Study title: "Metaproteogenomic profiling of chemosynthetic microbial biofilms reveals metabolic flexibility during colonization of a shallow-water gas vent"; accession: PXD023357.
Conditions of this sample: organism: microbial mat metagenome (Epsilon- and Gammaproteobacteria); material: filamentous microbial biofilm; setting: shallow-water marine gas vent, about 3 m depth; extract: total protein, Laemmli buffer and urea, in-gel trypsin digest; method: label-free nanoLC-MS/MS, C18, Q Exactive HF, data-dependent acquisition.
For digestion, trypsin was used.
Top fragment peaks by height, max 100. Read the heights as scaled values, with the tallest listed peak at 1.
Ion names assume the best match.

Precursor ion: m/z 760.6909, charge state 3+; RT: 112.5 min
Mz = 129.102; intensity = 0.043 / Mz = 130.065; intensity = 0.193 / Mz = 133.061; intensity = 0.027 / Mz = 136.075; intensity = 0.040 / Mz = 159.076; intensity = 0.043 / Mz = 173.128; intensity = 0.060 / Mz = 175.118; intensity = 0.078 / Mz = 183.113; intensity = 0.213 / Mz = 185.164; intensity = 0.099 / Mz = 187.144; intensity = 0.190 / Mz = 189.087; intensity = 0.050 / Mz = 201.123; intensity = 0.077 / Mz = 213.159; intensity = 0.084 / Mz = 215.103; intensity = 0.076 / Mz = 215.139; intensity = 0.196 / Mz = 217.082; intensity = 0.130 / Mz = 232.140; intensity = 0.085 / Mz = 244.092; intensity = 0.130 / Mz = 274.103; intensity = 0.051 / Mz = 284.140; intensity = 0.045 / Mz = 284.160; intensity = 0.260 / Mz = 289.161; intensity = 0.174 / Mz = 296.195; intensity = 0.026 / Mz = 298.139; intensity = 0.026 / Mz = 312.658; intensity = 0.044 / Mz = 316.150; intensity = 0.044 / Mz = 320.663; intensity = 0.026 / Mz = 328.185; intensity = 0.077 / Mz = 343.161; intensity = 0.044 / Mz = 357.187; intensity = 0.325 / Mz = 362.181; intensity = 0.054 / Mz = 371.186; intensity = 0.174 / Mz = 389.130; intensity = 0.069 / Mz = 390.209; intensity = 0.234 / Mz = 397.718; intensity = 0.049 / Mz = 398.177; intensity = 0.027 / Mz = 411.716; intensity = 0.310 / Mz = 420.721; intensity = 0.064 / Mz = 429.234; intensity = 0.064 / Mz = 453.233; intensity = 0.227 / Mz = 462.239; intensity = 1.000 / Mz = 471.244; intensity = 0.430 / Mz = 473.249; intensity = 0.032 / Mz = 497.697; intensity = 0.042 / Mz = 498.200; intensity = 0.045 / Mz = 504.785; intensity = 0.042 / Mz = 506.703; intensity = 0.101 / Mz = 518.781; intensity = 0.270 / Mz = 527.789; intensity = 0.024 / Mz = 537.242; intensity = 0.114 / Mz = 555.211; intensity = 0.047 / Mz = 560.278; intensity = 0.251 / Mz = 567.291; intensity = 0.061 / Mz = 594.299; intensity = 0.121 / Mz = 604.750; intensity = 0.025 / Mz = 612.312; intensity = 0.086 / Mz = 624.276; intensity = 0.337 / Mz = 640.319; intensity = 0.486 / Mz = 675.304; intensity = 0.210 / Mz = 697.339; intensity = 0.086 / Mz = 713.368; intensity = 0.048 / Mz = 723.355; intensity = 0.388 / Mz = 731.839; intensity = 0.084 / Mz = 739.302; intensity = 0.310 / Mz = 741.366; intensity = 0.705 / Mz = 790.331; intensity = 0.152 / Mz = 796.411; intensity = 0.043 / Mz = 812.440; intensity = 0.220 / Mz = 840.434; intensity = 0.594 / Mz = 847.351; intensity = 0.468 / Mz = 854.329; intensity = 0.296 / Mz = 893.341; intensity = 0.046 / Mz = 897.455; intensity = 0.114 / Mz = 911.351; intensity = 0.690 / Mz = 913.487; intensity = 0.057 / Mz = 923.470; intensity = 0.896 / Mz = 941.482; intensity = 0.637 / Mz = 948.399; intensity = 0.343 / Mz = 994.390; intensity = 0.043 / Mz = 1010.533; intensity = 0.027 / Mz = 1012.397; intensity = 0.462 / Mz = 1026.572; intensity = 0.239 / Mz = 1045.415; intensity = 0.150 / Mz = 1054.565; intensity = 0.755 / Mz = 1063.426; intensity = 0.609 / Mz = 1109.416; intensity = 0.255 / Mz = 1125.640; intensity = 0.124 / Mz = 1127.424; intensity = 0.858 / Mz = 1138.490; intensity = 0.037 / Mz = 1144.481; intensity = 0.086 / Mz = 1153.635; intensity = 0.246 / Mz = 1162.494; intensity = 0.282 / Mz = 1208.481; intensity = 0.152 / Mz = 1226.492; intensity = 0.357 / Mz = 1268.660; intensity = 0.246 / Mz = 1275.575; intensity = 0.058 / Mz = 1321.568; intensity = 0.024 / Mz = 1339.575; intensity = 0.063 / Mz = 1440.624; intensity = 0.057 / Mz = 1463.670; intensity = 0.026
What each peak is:
175.118 y_1
232.140 y_2
289.161 y_3
390.209 y_4
537.242 y_5
624.276 y_6
739.302 y_7
854.329 y_8
911.351 y_9
1012.397 y_10
506.703 y_10^2+
1127.424 y_11
1226.492 y_12
1339.575 y_13
1440.624 y_14
357.187 b_3
640.319 b_5
320.663 b_5^2+
741.366 b_6
371.186 b_6^2+
840.434 b_7
420.721 b_7^2+
941.482 b_8
471.244 b_8^2+
1054.565 b_9
527.789 b_9^2+
1153.635 b_10
1268.660 b_11
560.278 y_6-CH4SO
675.304 y_7-CH4SO
790.331 y_8-CH4SO
847.351 y_9-CH4SO
893.341 y_9-H2O
948.399 y_10-CH4SO
994.390 y_10-H2O
497.697 y_10-H2O^2+
1063.426 y_11-CH4SO
1109.416 y_11-H2O
555.211 y_11-H2O^2+
1162.494 y_12-CH4SO
1208.481 y_12-H2O
604.750 y_12-H2O^2+
1275.575 y_13-CH4SO
1321.568 y_13-H2O
723.355 b_6-H2O
362.181 b_6-H2O^2+
411.716 b_7-H2O^2+
923.470 b_8-H2O
462.239 b_8-H2O^2+
518.781 b_9-H2O^2+
713.368 a_6
812.440 a_7
913.487 a_8
1026.572 a_9
1125.640 a_10
159.076 int TG
173.128 int TV-CO
183.113 int TV-H2O
185.164 int LV-CO
187.144 int TL-CO
189.087 int DT-CO
201.123 int TV
213.159 int LV
215.103 int VD
215.139 int TL
217.082 int DT
274.103 int DTG
284.140 int PW
298.139 int AEP
316.150 int VDT
328.185 int LVD
389.130 int DTGD
429.234 int TLVD
498.200 y_10-H2O^2+ isotope
Peptide matches: {"RAEPWTVTLVDTGDDSM(ox)TGGR": 0.99}
Matched intensity: 89%
Bonds covered: 17 of 20
Observed mass: 2279.051 Da